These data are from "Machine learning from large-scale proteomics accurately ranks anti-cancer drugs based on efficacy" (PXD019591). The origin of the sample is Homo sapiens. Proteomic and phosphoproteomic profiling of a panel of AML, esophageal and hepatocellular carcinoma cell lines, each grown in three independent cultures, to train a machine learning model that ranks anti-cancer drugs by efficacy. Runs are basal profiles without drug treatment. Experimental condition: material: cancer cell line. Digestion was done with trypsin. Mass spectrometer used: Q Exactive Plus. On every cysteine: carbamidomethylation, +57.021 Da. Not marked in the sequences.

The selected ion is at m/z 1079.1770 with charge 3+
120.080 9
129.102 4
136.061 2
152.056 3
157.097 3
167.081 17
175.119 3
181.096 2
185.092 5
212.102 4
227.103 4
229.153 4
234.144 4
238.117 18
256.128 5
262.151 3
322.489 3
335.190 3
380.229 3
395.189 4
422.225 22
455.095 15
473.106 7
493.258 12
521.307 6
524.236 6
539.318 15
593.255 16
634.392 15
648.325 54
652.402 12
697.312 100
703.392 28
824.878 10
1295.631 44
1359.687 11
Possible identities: {"ATGPVLISTADFEGPMPSAPPEAES(ph)PLASTSK": "90%"}
Mods: phosphorylation on S25; Formula: C138H220N33O52PS; Calculated mass: 3234.5043 Da; Intensity explained: 87%; Cleavages seen: 10 of 31; Observed mass: 3234.509 Da; Order taken from the database: A1-L6, S8-G14, P15-M16, P17-A19, P20-S25, P26-L27, S31-K32
Matched peaks: immonium F 120.080 | y1-H2O 129.102 | internal PS-CO 157.097 | internal PS-H2O 167.081 | internal PS 185.092 | b3-H2O 212.102 | internal PE 227.103 | y2 234.144 | internal TGP-H2O 238.117 | internal TGP 256.128 | y3 335.190 | internal APPE 395.189 | y4 422.225 | y5 493.258 | b6-H2O 521.307 | internal PPEAE 524.236 | b6 539.318 | b7-H2O 634.392 | y13-H3PO4++ 648.325 | b7 652.402 | y13++ 697.312 | y7 703.392 | y16++ 824.878 | y13-H3PO4 1295.631 | b14 1359.687